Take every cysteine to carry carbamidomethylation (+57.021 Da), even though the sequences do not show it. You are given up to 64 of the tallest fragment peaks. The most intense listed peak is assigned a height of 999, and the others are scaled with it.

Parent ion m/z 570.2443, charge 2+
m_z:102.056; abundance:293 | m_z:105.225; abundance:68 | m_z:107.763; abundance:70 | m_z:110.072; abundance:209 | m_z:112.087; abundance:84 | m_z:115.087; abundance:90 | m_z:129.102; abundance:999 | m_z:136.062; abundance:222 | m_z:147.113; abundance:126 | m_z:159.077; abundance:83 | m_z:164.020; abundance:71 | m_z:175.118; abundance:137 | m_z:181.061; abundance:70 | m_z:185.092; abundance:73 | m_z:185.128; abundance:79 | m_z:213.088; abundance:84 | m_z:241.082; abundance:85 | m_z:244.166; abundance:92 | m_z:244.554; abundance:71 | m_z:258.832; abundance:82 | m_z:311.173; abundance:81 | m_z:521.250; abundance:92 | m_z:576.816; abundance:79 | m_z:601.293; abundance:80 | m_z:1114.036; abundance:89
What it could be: no confident match
Observed mass: 1138.474 Da

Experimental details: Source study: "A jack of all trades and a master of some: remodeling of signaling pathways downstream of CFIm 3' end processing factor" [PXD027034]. The sample derives from Homo sapiens. Sample conditions: material: cultured cells (cell line). Data acquired on Q Exactive HF.